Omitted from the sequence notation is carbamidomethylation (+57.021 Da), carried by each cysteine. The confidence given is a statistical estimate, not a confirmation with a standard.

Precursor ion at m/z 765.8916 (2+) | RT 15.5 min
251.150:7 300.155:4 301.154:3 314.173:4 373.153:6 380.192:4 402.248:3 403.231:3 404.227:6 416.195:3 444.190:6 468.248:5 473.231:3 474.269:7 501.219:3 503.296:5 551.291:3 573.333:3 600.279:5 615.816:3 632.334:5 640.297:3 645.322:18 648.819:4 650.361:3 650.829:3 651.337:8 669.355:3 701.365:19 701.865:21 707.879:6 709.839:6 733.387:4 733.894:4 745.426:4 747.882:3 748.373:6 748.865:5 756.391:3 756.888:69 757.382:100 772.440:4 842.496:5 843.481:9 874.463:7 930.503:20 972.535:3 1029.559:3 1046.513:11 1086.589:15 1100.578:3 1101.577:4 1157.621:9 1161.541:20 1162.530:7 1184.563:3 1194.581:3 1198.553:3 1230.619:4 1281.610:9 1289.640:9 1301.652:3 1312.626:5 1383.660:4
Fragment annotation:
ion	m/z
prec-NH3++	757.382
prec-H2O++	756.888
y13++	701.865
y11	1161.541
y12++	645.322
y10	1046.513
y12	1289.640
y8	874.463
y4	404.227
y5	503.296
y6	632.334
b4-NH3	468.248
y7	745.426
b6-NH3	640.297
internal KDG	301.154
Matches:
- QLKDGDELEVGATR, 99%
Mods: none; Chemical formula: C63H107N19O25; Monoisotopic mass: 1529.7686 Da; Mass error: +0.1 ppm; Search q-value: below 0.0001; Taxon: Myxococcus xanthus; Neutral mass: 1529.769 Da

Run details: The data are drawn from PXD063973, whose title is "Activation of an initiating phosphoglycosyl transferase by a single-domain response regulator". Sample species: Myxococcus xanthus DK 1622. Sample details: strain: DK1622 background; material: cells. The digest was prepared with trypsin. Note that the data were acquired on Orbitrap Exploris 480 with HCD fragmentation.